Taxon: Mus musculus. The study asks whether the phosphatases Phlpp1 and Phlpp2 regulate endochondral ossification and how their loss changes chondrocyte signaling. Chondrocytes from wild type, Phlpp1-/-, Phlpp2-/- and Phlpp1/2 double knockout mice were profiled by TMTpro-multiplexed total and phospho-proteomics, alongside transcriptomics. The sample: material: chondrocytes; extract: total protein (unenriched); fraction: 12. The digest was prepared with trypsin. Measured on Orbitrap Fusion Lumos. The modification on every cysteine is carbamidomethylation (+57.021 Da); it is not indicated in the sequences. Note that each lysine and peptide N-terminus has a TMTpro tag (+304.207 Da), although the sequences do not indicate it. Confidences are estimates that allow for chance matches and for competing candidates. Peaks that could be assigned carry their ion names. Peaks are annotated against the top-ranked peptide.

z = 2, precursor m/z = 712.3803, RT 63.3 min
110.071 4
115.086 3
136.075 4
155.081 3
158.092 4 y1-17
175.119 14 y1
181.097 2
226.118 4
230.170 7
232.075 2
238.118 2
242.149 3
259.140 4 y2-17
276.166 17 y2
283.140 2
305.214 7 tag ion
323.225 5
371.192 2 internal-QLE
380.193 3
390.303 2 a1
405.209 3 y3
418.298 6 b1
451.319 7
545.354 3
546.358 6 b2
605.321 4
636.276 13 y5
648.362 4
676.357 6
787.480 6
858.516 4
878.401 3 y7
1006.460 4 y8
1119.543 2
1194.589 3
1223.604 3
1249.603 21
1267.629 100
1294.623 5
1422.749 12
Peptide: LQLEACETR (0.99)
Modified residues: only the fixed ones; Elemental formula: C53[13C]7H103N15[15N]2O20S; Error: -0.1 ppm; Explained intensity: 27%; Bond coverage: 6 of 8; Protein's organism: Mus musculus